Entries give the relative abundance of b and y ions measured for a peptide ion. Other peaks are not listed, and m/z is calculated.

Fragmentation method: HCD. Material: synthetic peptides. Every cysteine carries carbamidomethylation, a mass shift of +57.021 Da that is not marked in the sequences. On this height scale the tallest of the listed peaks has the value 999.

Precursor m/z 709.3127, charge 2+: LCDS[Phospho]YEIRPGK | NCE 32
147.113 230 y1
204.134 180 y2
274.122 999 b2
301.187 949 y3
389.149 200 b3
457.288 949 y4
570.372 869 y5
652.771 350 y10^2
699.415 609 y6
862.478 589 y7
1029.476 250 y8

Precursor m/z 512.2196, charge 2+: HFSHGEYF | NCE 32
166.086 160 y1
255.116 200 b4^2
283.627 350 b5^2
285.135 180 b2
329.150 200 y2
348.148 999 b6^2
372.167 80 b3
429.680 200 b7^2
458.192 20 y3
509.226 70 b4
566.247 80 b5
652.273 20 y5
695.290 430 b6
739.305 30 y6
858.353 50 b7
886.373 40 y7

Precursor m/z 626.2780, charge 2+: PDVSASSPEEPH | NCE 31
156.077 410 y1
213.087 999 b2
253.130 879 y2
312.155 360 b3
382.172 100 y3
399.187 140 b4
427.188 10 y8^2
470.225 60 b5
511.215 20 y4
557.257 40 b6
608.267 490 y5
644.289 40 b7
695.299 170 y6
782.332 290 y7
853.369 220 y8
870.384 20 b9
940.401 400 y9
999.427 50 b10
1039.469 170 y10
1154.496 140 y11

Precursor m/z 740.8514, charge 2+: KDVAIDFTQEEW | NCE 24
205.097 919 y1
244.129 80 b2
334.140 200 y2
343.198 130 b3
414.235 180 b4
445.735 20 b8^2
463.182 80 y3
509.764 30 b9^2
527.319 999 b5
574.285 160 b10^2
591.241 90 y4
638.806 140 b11^2
642.346 210 b6
692.289 130 y5
789.414 270 b7
839.357 50 y6
890.462 200 b8
954.384 100 y7
1018.520 270 b9
1067.468 40 y8
1138.505 20 y9
1147.563 370 b10
1276.606 500 b11

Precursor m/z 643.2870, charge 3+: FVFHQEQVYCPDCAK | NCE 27
147.113 20 y1
218.150 20 y2
247.144 80 b2
295.634 100 y5^2
375.649 120 y6^2
378.181 100 y3
394.690 20 b6^2
457.181 70 y7^2
458.719 240 b7^2
493.208 60 y4
508.253 100 b8^2
531.271 40 b4
589.785 30 b9^2
590.260 999 y5
659.330 60 b5
750.291 519 y6
767.824 20 y12^2
788.373 90 b6
841.359 100 y13^2
890.893 10 y14^2
913.354 460 y7
916.431 380 b7
1012.423 80 y8
1015.500 370 b8
1178.563 100 b9
1338.594 10 b10

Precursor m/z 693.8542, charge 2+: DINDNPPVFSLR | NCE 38
175.119 180 y1
229.118 150 b2
288.203 60 y2
343.161 60 b3
359.716 80 y6^2
375.235 120 y3
408.242 170 y7^2
458.188 50 b4
522.303 190 y4
621.372 80 y5
718.425 519 y6
815.477 999 y7
929.520 220 y8
1044.547 70 y9
1158.590 50 y10

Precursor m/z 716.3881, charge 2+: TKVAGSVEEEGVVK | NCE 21
147.113 100 y1
230.150 769 b2
246.181 100 y2
329.218 480 b3
400.255 430 b4
457.277 100 b5
544.309 60 b6
601.817 60 y12^2
643.377 80 b7
660.356 50 y6
665.864 60 y13^2
789.399 210 y7
888.467 90 y8
901.463 100 b9
975.499 200 y9
1032.521 689 y10
1103.558 889 y11
1186.595 80 b12
1202.626 999 y12
1285.663 220 b13

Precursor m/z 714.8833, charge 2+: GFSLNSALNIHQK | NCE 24
147.113 160 y1
205.097 150 b2
275.171 290 y2
292.129 410 b3
405.213 120 b4
412.230 450 y3
512.780 180 y9^2
519.256 90 b5
525.314 130 y4
569.322 340 y10^2
606.288 90 b6
612.838 829 y11^2
639.357 340 y5
677.325 70 b7
686.373 40 y12^2
752.441 470 y6
790.409 60 b8
823.478 360 y7
904.452 60 b9
910.510 599 y8
1017.536 130 b10
1024.553 999 y9
1137.637 140 y10
1154.595 220 b11
1224.670 190 y11
1282.654 100 b12

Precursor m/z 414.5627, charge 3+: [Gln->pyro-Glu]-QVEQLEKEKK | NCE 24
138.108 20 y2^2
147.113 80 y1
211.108 230 b2
266.676 80 y4^2
275.208 80 y2
331.198 100 y5^2
340.150 80 b3
387.740 380 y6^2
404.250 20 y3
451.769 529 y7^2
468.209 60 b4
516.290 999 y8^2
532.345 30 y4
548.288 10 b9^2
565.824 20 y9^2
581.293 20 b5
661.388 40 y5
774.472 30 y6
967.473 20 b8

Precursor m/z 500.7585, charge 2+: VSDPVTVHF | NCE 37
166.086 40 y1
187.108 150 b2
302.135 30 b3
303.145 999 y2
350.195 170 y6^2
399.187 20 b4
402.214 150 y3
503.261 240 y4
599.304 20 b6
602.330 120 y5
699.382 340 y6
814.409 60 y7
901.441 70 y8

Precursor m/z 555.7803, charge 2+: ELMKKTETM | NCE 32
150.058 999 y1
243.134 736 b2
251.106 725 y2
369.197 95 y6^2
430.731 95 b7^2
434.717 410 y7^2
481.255 337 b8^2
491.259 337 y8^2
609.291 641 y5
630.364 116 b5
731.412 105 b6
737.386 831 y6
860.455 137 b7
868.427 946 y7
961.502 95 b8

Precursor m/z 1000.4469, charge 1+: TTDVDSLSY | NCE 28
182.081 30 y1
203.103 210 b2
269.113 270 y2
318.130 999 b3
382.197 50 y3
417.198 509 b4
532.225 599 b5
619.257 539 b6
683.325 30 y6
732.341 350 b7
819.373 170 b8

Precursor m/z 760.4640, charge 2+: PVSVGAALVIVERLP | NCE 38
116.071 120 y1
197.128 659 b2
284.160 639 b3
383.229 80 b4
385.256 270 y3
514.298 140 y4
582.325 90 b7
613.367 210 y5
726.451 410 y6
825.519 430 y7
938.603 420 y8
1009.640 420 y9
1080.678 210 y10
1137.699 999 y11
1236.767 280 y12
1323.799 769 y13
1422.868 80 y14

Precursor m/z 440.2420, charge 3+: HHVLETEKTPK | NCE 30
138.066 50 b2^2
147.113 300 y1
187.600 50 b3^2
237.158 70 y4^2
244.142 130 b4^2
244.166 589 y2
275.125 989 b2
301.679 30 y5^2
308.664 330 b5^2
345.213 270 y3
352.203 310 y6^2
359.188 210 b6^2
374.194 999 b3
416.724 40 y7^2
487.278 470 b4
522.800 120 y9^2
538.280 210 b9^2
586.807 100 b10^2
591.330 460 y10^2
602.351 240 y5
616.320 370 b5
703.398 569 y6
717.368 30 b6
832.441 330 y7
846.410 90 b7
945.525 170 y8